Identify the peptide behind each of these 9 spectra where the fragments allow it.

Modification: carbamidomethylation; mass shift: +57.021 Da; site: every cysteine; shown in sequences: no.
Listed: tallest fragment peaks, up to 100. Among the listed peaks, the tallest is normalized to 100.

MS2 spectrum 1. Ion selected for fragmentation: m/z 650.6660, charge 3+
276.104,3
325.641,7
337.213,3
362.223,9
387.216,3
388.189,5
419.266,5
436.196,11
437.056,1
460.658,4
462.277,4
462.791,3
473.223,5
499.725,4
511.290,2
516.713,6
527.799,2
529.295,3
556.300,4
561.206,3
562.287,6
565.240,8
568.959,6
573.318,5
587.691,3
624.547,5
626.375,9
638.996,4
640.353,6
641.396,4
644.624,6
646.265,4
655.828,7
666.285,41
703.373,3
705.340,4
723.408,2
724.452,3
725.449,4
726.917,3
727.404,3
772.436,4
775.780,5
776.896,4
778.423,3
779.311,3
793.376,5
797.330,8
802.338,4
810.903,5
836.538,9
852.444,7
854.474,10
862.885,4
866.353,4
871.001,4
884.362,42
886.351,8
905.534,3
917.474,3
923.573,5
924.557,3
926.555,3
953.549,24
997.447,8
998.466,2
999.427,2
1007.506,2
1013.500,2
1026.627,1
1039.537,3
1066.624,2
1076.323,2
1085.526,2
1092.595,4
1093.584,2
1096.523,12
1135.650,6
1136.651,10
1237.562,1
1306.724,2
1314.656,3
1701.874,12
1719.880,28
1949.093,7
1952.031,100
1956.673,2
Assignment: VMPAQLK[hydroxyisobutyryl]VLSMTETCR
Reliability: 0.90
Also possible: none close
Fragment ions: y3 at 436.20; y4 at 565.24; b6 at 640.35; y10(2+) at 655.83; y5 at 666.29; y11-H2O(2+) at 703.37; y6-H2O at 779.31; y6 at 797.33; b7 at 854.47; y7-H2O at 866.35; y7 at 884.36; b8 at 953.55; y8 at 997.45; b9 at 1066.62; y9 at 1096.52; b10-H2O at 1135.65; b10-NH3 at 1136.65; y14-H2O at 1701.87; y14 at 1719.88

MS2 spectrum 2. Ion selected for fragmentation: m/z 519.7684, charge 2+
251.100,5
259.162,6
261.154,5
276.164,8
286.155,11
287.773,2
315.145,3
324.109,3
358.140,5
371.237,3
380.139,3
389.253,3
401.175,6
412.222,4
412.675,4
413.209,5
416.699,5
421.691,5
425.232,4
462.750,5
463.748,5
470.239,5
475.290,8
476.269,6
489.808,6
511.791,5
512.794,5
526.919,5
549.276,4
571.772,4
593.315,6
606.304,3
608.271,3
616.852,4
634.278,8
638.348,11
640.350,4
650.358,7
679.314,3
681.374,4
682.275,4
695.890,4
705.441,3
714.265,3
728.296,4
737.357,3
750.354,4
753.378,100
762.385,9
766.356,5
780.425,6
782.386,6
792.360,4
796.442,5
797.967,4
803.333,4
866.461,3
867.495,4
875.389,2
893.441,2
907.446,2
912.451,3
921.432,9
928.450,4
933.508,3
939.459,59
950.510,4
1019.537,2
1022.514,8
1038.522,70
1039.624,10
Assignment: VWDYK[hydroxyisobutyryl]NK
Reliability: 0.85
Also possible: none close
Fragment ions: y2 at 261.15; b2 at 286.16; b3 at 401.18; y6(2+) at 470.24; y3 at 475.29; y4 at 638.35; int(WDYK[hydroxyisobutyryl]) at 679.31; y5 at 753.38; b6-NH3 at 875.39; y6-H2O at 921.43; y6 at 939.46; precursor at 1038.52

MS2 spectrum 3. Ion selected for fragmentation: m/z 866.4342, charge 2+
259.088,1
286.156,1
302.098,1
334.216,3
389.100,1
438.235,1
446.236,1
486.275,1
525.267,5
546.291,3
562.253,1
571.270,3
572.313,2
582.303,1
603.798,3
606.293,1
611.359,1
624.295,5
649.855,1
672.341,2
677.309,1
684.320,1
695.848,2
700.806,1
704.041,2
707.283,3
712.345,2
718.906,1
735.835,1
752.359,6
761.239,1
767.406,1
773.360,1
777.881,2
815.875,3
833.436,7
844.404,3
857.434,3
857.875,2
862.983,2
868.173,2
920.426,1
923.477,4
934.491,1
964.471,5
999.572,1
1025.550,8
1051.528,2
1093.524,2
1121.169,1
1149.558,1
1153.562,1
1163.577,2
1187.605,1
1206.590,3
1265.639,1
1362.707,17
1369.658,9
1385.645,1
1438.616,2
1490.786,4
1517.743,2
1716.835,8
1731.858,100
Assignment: K[hydroxyisobutyryl]FYGPEGPYGVFAGR at M+1
Reliability: 0.40
Also possible: none close
Fragment ions: y3-NH3 at 286.16; a2 at 334.22; b3 at 525.27; b4 at 582.30; y12(2+) at 603.80; y7-NH3 at 752.36; precursor-NH3(2+) at 857.43; y9 at 923.48; y11 at 1149.56; y12 at 1206.59; y13 at 1369.66

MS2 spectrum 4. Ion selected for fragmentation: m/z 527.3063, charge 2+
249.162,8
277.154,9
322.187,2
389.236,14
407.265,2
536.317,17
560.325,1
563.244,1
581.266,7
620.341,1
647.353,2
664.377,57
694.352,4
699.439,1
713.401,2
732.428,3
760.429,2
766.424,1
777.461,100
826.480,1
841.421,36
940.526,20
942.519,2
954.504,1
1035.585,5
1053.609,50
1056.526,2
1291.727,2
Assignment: LYLQK[hydroxyisobutyryl]FR
Reliability: 0.90
Also possible: none close
Fragment ions: a2 at 249.16; b2 at 277.15; y2 at 322.19; y5(2+) at 389.24; y3 at 536.32; y4-NH3 at 647.35; y4 at 664.38; b5 at 732.43; y5-NH3 at 760.43; y5 at 777.46; y6 at 940.53; precursor at 1053.61

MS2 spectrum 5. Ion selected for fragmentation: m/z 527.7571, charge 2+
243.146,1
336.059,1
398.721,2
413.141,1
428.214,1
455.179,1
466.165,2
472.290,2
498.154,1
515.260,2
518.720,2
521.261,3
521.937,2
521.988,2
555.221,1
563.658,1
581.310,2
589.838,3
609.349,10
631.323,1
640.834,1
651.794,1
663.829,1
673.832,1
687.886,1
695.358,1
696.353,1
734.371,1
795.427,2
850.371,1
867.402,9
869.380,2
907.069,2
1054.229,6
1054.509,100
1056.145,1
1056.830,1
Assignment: DSGWHPK[Lactyl]R
Reliability: 0.35
Also possible: none close
Fragment ions: y3 at 472.29; y4 at 609.35; y5 at 795.43; precursor at 1054.51

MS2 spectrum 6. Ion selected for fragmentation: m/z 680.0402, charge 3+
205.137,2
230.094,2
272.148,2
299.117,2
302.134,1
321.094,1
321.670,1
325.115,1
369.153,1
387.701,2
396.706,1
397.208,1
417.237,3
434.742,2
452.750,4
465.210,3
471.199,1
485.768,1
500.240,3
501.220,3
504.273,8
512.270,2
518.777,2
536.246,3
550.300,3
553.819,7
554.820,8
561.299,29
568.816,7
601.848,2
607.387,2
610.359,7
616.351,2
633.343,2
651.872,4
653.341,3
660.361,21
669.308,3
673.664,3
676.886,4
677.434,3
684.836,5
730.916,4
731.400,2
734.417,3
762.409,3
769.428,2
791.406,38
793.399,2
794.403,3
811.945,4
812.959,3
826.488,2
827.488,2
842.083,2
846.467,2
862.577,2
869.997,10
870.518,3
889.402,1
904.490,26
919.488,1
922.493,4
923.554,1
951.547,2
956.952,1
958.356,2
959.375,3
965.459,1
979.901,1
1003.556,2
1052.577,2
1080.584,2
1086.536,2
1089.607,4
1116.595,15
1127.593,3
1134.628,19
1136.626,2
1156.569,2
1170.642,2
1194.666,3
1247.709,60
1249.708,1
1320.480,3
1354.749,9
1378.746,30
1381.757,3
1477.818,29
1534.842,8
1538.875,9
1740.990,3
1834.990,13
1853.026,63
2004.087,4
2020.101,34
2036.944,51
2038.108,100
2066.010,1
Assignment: GQNSLALHK[hydroxyisobutyryl]VIMVGSGGVGK
Reliability: 0.90
Also possible: none close
Fragment ions: y7-H2O(2+) at 272.15; b4-H2O at 369.15; y10(2+) at 452.75; b5 at 500.24; y6 at 504.27; y7 at 561.30; y8 at 660.36; y14(2+) at 734.42; y9 at 791.41; y16(2+) at 826.49; y17(2+) at 870.00; y10 at 904.49; y11 at 1003.56; b10 at 1134.63; b11 at 1247.71; y13 at 1354.75; b12 at 1378.75; b13 at 1477.82; b14 at 1534.84; y15 at 1538.88; b18 at 1834.99; y18 at 1853.03; precursor at 2038.11

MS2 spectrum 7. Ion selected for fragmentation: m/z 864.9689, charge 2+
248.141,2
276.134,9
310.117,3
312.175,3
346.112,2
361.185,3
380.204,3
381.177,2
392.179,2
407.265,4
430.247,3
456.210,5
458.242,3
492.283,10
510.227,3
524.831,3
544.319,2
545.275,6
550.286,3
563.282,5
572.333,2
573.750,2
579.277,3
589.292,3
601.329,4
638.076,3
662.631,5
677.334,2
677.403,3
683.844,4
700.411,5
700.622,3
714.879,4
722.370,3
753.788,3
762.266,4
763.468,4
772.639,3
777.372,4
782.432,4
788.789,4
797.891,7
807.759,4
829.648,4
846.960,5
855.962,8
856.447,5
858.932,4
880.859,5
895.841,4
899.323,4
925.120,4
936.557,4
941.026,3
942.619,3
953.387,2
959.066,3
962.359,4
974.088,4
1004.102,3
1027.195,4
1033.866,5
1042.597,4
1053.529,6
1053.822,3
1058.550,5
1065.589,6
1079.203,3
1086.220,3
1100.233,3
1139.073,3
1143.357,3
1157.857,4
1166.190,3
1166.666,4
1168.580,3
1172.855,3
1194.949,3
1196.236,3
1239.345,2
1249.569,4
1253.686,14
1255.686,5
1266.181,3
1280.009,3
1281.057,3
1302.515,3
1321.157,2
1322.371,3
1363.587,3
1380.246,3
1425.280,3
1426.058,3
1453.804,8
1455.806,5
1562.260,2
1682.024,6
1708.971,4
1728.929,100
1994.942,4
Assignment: FQSISTEFLALMK[hydroxyisobutyryl]K
Reliability: 0.55
Also possible: FQSISTEFLALMKK[hydroxyisobutyryl] (0.30)
Fragment ions, assuming the first: a2 at 248.14; b2 at 276.13; b4-H2O at 458.24; y3 at 492.28; b5-H2O at 545.28; b5 at 563.28; y13-H2O(2+) at 782.43; precursor-H2O(2+) at 855.96; precursor-NH3(2+) at 856.45; y7 at 936.56; b9 at 1053.53; y8 at 1065.59; y9 at 1166.67; y10 at 1253.69; y12 at 1453.80; precursor at 1728.93

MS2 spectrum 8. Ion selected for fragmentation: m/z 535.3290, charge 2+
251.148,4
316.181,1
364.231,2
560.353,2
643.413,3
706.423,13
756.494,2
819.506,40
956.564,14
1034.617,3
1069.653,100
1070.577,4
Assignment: LHLFK[hydroxyisobutyryl]AVR
Reliability: 0.35
Also possible: none close
Fragment ions: b2 at 251.15; b3 at 364.23; y5 at 706.42; y6 at 819.51; y7 at 956.56; precursor at 1069.65

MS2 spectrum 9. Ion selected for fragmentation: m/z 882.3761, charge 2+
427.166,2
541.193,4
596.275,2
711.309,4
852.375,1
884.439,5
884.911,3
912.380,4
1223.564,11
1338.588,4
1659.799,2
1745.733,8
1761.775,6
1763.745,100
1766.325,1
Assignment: FYDDPK[hydroxyisobutyryl]SNDGNSYR
Reliability: 0.40
Also possible: none close
Fragment ions: b4 at 541.19; y5 at 596.28; y6 at 711.31; b6 at 852.38; y8 at 912.38; y10 at 1223.56; y11 at 1338.59; precursor at 1763.75

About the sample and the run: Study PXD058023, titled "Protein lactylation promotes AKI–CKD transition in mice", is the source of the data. Derived from Mus musculus. Digestion protease: trypsin. Acquisition instrument: timsTOF Pro. Note that fragments of known charge are reported as if singly charged.